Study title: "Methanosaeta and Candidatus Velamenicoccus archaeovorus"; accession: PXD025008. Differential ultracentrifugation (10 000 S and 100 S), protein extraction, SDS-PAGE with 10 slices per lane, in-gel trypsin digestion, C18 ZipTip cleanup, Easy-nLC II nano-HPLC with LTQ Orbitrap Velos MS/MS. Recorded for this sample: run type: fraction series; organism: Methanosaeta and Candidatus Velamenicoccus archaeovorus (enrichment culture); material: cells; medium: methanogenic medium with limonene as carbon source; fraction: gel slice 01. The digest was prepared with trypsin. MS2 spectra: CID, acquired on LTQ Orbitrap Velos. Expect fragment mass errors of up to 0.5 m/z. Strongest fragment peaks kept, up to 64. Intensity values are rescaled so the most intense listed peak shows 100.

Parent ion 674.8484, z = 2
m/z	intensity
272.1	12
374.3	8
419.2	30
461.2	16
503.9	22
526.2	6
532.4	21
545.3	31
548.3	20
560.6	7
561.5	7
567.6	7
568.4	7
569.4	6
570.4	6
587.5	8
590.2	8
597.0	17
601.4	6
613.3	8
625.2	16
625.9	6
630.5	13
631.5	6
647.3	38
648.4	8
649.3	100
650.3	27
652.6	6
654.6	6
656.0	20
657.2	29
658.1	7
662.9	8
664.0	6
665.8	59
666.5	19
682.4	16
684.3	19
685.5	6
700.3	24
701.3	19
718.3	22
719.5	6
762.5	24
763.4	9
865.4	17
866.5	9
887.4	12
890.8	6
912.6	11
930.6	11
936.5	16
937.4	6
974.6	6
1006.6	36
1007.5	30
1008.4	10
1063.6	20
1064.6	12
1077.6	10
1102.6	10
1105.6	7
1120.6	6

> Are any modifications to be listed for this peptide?
None.

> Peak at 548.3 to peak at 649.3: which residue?
The difference is 101.0, which corresponds to threonine (T), residue mass 101.0.

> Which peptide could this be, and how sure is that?
VGEGPFITEFPR (99%)

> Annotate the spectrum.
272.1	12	y2
374.3	8	n/a
419.2	30	y3
461.2	16	n/a
503.9	22	y8++
526.2	6	n/a
532.4	21	y9++
545.3	31	n/a
548.3	20	y4
560.6	7	n/a
561.5	7	n/a
567.6	7	n/a
568.4	7	n/a
569.4	6	n/a
570.4	6	n/a
587.5	8	n/a
590.2	8	n/a
597.0	17	y10++
601.4	6	n/a
613.3	8	n/a
625.2	16	y11++
625.9	6	n/a
630.5	13	n/a
631.5	6	n/a
647.3	38	n/a
648.4	8	n/a
649.3	100	y5
650.3	27	y5 iso1
652.6	6	n/a
654.6	6	n/a
656.0	20	n/a
657.2	29	n/a
658.1	7	n/a
662.9	8	n/a
664.0	6	n/a
665.8	59	parent-H2O++
666.5	19	n/a
682.4	16	b7-H2O
684.3	19	n/a
685.5	6	n/a
700.3	24	b7
701.3	19	n/a
718.3	22	n/a
719.5	6	n/a
762.5	24	y6
763.4	9	y6 iso1
865.4	17	n/a
866.5	9	n/a
887.4	12	n/a
890.8	6	n/a
912.6	11	n/a
930.6	11	b9
936.5	16	n/a
937.4	6	n/a
974.6	6	n/a
1006.6	36	y8
1007.5	30	y8 iso1
1008.4	10	n/a
1063.6	20	y9
1064.6	12	y9 iso1
1077.6	10	b10
1102.6	10	n/a
1105.6	7	n/a
1120.6	6	n/a

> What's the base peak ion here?
You are looking at y5 at m/z 649.3, which corresponds to the last 5 residues (TEFPR), charge 1+.

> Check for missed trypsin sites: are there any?
Missed sites: 0.

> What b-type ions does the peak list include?
b7, b9 and b10.

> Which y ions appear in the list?
y2, y3, y4, y5, y6, y8, y9, y10 and y11.